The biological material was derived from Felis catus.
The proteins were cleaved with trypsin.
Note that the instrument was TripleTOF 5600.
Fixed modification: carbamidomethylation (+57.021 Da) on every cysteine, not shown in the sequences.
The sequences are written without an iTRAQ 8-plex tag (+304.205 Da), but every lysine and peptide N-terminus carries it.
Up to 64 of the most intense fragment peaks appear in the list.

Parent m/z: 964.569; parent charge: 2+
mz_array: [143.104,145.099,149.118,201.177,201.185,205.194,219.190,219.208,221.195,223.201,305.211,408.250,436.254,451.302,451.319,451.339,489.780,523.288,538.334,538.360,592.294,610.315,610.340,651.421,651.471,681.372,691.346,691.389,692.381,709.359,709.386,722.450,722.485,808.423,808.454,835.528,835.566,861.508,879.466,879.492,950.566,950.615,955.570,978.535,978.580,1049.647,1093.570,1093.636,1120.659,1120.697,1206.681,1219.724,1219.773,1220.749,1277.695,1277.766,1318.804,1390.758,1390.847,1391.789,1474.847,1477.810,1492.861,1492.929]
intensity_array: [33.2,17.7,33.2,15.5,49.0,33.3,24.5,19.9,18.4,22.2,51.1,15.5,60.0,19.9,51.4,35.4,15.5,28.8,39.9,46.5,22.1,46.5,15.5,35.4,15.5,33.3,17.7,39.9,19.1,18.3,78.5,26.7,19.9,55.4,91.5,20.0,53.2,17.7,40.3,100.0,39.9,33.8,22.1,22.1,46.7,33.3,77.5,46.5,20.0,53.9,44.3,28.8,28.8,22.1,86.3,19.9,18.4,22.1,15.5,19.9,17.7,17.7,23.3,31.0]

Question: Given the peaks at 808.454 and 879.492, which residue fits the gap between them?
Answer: The spacing comes out at 71.038. That corresponds to alanine (A), residue mass 71.037.

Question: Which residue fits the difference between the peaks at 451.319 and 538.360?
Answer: It works out to 87.041, which fits serine (S) (residue mass 87.032).

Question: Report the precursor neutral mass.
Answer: It comes to 1927.123 Da, via (m/z − 1.00728) × 2.

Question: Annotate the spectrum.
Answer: 451.319: y1, 538.360: y2, 722.485: y4, 835.566: y5, 950.566: y6, 1049.647: y7, 1120.697: y8, 1219.773: y9, 1318.804: y10, 1492.861: y12, 436.254: b1, 523.288: b2, 610.315: b3, 709.386: b4, 808.454: b5, 879.492: b6, 1093.570: b8, 1206.681: b9, 1277.695: b10, 1477.810: b12, 955.570: p-H2O++, 305.211: whole tag

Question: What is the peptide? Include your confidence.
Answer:
1. MSSVVAVDLAISK: 99%

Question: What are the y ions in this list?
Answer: y1, y2, y4, y5, y6, y7, y8, y9, y10 and y12.